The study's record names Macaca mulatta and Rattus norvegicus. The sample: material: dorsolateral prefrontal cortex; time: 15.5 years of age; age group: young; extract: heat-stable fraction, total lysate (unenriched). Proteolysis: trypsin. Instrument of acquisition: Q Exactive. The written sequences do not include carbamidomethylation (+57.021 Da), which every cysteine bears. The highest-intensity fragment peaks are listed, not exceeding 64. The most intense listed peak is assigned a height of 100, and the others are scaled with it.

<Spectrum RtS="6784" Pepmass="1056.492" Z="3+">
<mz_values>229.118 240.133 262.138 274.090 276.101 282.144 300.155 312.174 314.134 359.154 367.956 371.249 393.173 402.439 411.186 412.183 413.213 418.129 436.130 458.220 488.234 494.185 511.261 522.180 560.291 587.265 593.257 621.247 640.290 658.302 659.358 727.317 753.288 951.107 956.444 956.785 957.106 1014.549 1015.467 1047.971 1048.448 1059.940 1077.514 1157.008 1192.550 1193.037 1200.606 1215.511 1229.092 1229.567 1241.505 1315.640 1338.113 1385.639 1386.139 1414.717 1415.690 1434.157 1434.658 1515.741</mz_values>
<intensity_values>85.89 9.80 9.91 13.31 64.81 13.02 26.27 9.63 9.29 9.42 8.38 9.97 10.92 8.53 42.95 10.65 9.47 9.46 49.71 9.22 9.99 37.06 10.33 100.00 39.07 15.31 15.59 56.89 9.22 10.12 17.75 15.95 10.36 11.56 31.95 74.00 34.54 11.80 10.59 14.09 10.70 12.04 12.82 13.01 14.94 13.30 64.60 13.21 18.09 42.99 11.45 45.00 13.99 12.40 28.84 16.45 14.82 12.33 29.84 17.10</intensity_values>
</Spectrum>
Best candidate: DLAPPSEPSESFQ[Deamidated]EHTVDGENQIVFTHR (more likely than not, 75%)
Ion assignments:
- 312.174: y2
- 560.291: y4
- 659.358: y5
- 1014.549: y8
- 1200.606: y10
- 1315.640: y11
- 1414.717: y12
- 1515.741: y13
- 1229.567: y21^2+
- 1386.139: y24^2+
- 1434.658: y25^2+
- 229.118: b2
- 300.155: b3
- 282.144: b3-H2O
- 314.134: int(PSE)
- 411.186: int(PPSE)